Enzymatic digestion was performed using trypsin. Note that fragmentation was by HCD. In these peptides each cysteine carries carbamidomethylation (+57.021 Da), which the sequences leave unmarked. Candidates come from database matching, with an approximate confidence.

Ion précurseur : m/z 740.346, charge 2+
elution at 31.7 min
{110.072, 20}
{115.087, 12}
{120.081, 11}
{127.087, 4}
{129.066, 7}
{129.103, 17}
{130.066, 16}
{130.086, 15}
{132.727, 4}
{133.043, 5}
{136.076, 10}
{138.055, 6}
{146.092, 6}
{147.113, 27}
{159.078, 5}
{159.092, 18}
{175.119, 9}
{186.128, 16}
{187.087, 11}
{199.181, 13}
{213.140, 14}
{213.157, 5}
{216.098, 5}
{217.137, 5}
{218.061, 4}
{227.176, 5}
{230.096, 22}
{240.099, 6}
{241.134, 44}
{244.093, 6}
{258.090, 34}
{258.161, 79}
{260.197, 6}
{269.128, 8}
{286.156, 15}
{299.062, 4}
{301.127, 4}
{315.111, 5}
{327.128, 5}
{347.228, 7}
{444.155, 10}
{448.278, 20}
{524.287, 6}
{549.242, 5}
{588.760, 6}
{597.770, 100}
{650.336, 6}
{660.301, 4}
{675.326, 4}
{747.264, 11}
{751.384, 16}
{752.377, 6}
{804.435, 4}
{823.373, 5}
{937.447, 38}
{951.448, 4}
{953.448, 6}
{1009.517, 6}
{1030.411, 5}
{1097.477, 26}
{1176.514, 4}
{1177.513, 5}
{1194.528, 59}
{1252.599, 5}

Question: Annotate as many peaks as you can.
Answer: 147.113 is y1, 260.197 is y2, 347.228 is y3, 448.278 is y4, 650.336 is y6, 751.384 is y7, 937.447 is y9, 1097.477 is y10, 549.242 is y10++, 1194.528 is y11, 597.770 is y11++, 286.156 is b2, 129.103 is y1-H2O, 130.086 is y1-NH3, 1176.514 is y11-H2O, 1177.513 is y11-NH3, 588.760 is y11-H2O++, 258.161 is a2, 218.061 is int CG, 230.096 is int PC-CO, 258.090 is int PC, 315.111 is int PCG, 444.155 is int PCGE, 133.043 is imm C(cam), 159.092 is imm W

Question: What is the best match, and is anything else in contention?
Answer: WVPCGETSDTSLK - 0.99

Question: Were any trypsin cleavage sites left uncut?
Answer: Missed cleavages: none.

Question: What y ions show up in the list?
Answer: y1, y2, y3, y4, y6, y7, y9, y10 and y11.

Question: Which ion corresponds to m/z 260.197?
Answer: m/z 260.197 is y2: the last 2 residues (LK), charge 1+.

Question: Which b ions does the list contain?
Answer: b2.